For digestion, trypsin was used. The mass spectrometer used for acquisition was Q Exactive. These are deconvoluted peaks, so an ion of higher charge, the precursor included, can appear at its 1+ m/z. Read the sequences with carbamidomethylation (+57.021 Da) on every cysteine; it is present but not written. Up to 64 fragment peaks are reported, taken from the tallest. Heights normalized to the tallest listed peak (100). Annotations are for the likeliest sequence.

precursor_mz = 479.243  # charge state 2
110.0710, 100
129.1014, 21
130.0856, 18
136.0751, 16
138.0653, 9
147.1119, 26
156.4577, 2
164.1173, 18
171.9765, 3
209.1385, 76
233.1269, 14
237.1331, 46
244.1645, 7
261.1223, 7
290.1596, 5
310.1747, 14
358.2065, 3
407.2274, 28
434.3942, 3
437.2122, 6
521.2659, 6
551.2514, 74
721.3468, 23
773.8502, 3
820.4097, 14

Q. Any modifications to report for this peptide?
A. None.

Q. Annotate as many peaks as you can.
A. imm. H 110.0710; y1-H2O+ 129.1014; y1-NH3+ 130.0856; imm. Y 136.0751; y1+ 147.1119; a2+ 209.1385; internal PY-CO 233.1269; b2+ 237.1331; internal PY 261.1223; b3-H2O+ 290.1596; y2+ 310.1747; y3+ 407.2274; b4+ 437.2122; y4+ 521.2659; b5+ 551.2514; y6+ 721.3468; y7+ 820.4097

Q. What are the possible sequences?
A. HVAENPYK [0.99]

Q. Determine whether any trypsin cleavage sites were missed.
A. No site was missed.

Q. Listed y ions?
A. y1, y2, y3, y4, y6 and y7.

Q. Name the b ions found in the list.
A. b2, b4 and b5.